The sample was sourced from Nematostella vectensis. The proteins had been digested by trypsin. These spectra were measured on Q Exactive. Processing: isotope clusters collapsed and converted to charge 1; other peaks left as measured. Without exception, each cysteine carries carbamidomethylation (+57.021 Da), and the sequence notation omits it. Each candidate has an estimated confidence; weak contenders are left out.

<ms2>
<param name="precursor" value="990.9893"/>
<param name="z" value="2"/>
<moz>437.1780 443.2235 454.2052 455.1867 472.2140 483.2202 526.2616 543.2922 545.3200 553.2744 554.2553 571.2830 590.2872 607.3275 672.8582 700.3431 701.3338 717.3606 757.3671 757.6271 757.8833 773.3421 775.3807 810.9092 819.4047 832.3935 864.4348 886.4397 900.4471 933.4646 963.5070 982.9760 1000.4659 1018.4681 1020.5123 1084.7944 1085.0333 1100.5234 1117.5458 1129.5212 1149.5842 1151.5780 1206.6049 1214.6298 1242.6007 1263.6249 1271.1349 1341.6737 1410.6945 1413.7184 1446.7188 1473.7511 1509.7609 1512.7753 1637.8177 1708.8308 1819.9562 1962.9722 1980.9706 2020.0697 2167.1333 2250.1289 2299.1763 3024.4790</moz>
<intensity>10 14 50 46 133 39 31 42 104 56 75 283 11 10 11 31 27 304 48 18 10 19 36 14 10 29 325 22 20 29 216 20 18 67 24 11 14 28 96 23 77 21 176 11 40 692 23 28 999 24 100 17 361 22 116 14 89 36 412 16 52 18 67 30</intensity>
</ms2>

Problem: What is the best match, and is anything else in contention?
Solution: SGGAAQVFGGWVFGDWLAR
Match confidence: 0.99
Not ruled out: -

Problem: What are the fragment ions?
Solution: 545.3200 (y4); 717.3606 (y6); 864.4348 (y7); 963.5070 (y8); 1149.5842 (y9); 1206.6049 (y10); 1263.6249 (y11); 1410.6945 (y12); 1509.7609 (y13); 1637.8177 (y14); 819.4047 (y14²⁺); 472.2140 (b6); 571.2830 (b7); 832.3935 (b10); 1018.4681 (b11); 1117.5458 (b12); 454.2052 (b6-H2O); 455.1867 (b6-NH3); 553.2744 (b7-H2O); 554.2553 (b7-NH3); 700.3431 (b8-H2O); 757.3671 (b9-H2O); 1000.4659 (b11-H2O); 1100.5234 (b12-NH3); 1980.9706 (precursor)

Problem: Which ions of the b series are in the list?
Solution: b6, b7, b10, b11 and b12.

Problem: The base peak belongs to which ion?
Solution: m/z 1410.6945 represents y12, namely the last 12 residues (FGGWVFGDWLAR), charge 1+.

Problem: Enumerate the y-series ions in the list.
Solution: y4, y6, y7, y8, y9, y10, y11, y12, y13 and y14.